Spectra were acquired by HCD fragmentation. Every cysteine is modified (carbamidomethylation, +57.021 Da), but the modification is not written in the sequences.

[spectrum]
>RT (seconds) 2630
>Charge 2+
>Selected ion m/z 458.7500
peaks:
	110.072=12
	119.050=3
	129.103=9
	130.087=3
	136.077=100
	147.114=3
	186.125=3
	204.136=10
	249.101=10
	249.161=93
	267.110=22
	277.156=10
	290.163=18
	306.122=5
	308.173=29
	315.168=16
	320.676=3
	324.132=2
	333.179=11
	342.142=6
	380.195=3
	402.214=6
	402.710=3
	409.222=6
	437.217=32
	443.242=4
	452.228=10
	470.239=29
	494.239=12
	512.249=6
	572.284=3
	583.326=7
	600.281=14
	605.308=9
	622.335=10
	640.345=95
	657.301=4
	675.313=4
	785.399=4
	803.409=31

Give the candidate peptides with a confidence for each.
LYGLHEGK
Reliability: 99%

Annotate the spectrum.
136.077 is imm. Y; 640.345 is y_6; 249.161 is a_2; 437.217 is internal-GLHE; 803.409 is y_7; 470.239 is y_4; 308.173 is internal-GLH; 267.110 is internal-HE; 315.168 is y_3-H2O; 110.072 is imm. H; 333.179 is y_3; 622.335 is y_6-H2O; 277.156 is b_2; 452.228 is y_4-H2O; 249.101 is internal-HE-H2O; 204.136 is y_2; 129.103 is y_1-H2O; 583.326 is y_5; 306.122 is internal-HEG-H2O; 785.399 is y_7-H2O; 130.087 is y_1-NH3; 147.114 is y_1; 186.125 is y_2-H2O; 380.195 is internal-LHE; 320.676 is y_6++; 324.132 is internal-HEG

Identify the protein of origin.
Putative tenascin-XA (TNXA, Q16473), residues 112 to 119 (not unique: other genes encoding it, 1).

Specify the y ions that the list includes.
y1, y2, y3, y4, y5, y6 and y7.

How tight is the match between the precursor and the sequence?
From the calculated m/z, 458.7480, an error of +4.4 ppm follows.